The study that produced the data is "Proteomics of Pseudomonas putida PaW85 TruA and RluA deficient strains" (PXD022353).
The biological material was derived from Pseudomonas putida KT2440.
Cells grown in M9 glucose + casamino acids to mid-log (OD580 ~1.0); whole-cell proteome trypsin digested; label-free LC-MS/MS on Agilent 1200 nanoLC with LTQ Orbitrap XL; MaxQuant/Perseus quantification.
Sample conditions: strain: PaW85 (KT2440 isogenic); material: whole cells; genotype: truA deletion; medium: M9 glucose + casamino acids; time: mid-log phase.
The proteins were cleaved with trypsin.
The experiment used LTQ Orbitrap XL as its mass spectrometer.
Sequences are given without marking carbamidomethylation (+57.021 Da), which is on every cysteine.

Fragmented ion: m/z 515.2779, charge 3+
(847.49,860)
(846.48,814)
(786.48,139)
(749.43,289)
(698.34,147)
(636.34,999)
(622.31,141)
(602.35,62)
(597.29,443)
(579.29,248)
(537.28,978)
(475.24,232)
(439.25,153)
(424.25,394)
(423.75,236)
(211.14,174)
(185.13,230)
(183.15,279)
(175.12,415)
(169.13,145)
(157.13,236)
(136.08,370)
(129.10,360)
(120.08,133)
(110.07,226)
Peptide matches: {"LAEAAGNAPLVSFQR": 0.90}
Bond coverage: 6 of 14; Protein's organism: Pseudomonas putida; Order not shown by the fragments: L1-A2, E3-A8, S12-Q14
Annotated peaks: 120.08 = F immonium | 157.13 = a2+ | 175.12 = y1+ | 183.15 = internal PL-CO | 185.13 = b2+ | 211.14 = internal PL | 423.75 = y7++ | 537.28 = y4+ | 636.34 = y5+ | 698.34 = b8+ | 749.43 = y6+ | 846.48 = y7+